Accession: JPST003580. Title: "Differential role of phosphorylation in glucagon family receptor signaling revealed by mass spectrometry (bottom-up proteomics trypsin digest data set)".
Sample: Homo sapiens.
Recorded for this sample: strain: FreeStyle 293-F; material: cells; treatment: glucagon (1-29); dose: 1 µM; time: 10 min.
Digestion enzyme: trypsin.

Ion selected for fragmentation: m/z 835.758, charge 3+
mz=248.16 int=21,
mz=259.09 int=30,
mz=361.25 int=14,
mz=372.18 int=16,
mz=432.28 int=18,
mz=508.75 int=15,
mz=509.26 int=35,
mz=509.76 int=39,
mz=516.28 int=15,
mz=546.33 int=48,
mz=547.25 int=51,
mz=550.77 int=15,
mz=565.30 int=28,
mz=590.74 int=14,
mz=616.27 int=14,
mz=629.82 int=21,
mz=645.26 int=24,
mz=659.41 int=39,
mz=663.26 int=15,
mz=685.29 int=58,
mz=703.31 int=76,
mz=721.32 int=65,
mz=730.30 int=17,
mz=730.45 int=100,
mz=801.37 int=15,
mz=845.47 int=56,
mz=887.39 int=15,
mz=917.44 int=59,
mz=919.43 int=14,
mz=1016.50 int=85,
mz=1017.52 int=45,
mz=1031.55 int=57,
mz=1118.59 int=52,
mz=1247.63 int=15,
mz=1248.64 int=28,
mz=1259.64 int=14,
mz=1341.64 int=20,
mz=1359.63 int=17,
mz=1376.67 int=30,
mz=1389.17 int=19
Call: [Carbamidomethyl]-LFNDSSPVVLEESWDALNAITK
Est. probability: 0.60
Lower-ranked matches: LFND[Carbamidomethyl]SSPVVLEESWDALNAITK, probability 0.05
Assigned peaks under the best match: 248.16 is y2, 361.25 is y3, 432.28 is y4, 546.33 is y5, 659.41 is y6, 730.45 is y7, 845.47 is y8, 1031.55 is y9, 516.28 is y9 2+, 1118.59 is y10, 1247.63 is y11, 1376.67 is y12, 547.25 is b4, 721.32 is b6, 917.44 is b8, 1016.50 is b9, 1359.63 is y12-NH3, 616.27 is b5-H2O, 703.31 is b6-H2O, 259.09 is internal EE, 372.18 is internal LEE